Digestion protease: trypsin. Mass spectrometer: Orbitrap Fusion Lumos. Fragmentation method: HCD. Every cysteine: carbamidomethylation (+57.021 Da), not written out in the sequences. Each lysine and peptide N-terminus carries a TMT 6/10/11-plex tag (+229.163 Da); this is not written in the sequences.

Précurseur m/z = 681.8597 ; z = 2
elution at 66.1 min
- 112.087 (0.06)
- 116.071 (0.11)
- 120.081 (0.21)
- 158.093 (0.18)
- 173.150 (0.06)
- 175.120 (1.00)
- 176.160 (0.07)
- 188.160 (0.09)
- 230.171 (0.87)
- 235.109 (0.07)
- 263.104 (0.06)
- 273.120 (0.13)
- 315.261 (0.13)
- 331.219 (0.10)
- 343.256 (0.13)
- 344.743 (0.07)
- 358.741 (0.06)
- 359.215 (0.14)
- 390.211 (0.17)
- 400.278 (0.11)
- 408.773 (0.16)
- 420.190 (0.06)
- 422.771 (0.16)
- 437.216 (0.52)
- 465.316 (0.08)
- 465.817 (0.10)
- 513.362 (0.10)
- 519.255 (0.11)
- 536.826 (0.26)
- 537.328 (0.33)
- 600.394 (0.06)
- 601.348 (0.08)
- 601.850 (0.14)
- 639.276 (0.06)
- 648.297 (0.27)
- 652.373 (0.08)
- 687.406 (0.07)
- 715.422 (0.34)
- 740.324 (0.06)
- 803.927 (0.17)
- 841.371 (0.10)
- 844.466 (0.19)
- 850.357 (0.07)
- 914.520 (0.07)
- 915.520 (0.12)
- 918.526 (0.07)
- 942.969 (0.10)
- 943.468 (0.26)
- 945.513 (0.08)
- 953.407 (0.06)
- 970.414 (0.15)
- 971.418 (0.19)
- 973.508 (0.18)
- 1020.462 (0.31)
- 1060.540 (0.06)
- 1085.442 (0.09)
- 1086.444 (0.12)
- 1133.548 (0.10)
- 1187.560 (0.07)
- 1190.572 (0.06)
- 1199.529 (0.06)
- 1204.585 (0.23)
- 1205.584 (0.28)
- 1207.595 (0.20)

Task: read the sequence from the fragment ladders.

Precursor: m/z 681.8597; charge: 2+; neutral mass: 1361.705 Da.

y ladder from the C-terminus, baseline water + proton = 19.018:
y1 175.120: +156.102 = R
y3 390.211: +215.091 = possibly N + T, or Q + S
y4 519.255: +129.044 = E
y5 648.297: +129.042 = E
y7 850.357: +202.060 = possibly A + M, or D + S
y9 1020.462: +170.105 = possibly A + V, or G + L/I
What is left from the last y ion to MH+: 342.25 = L/I with the terminal +229.16

b fragments, read from the N-terminus, starting with one proton (1.007):
b1 343.256: +342.249 = L/I with the terminal +229.16
b2 400.278: +57.022 = G
b3 513.362: +113.084 = L/I
b4 600.394: +87.032 = S
b5 715.422: +115.028 = D
b6 844.466: +129.044 = E
b7 973.508: +129.042 = E
b8 1060.540: +87.032 = S
Subtract the last b ion from the whole peptide (MH+, less water): 284.16 = possibly Q + R

b 1060.540 plus y 175.120 differs from the neutral mass plus two protons by 128.06 = Q

matched_peptide = LGLSDEESQR; calculated_mass = 1361.699 Da. These steps cannot tell L from I.

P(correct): 99%
Peak identities: [(175.120, "y1"), (230.171, "intact tag"), (715.422, "b5"), (1020.462, "y9"), (648.297, "y5"), (844.466, "b6"), (973.508, "b7"), (158.093, "y1-NH3"), (390.211, "y3"), (315.261, "a1"), (343.256, "b1"), (400.278, "b2"), (519.255, "y4"), (513.362, "b3"), (945.513, "a7"), (850.357, "y7"), (1060.540, "b8"), (600.394, "b4"), (112.087, "immonium R-NH3")]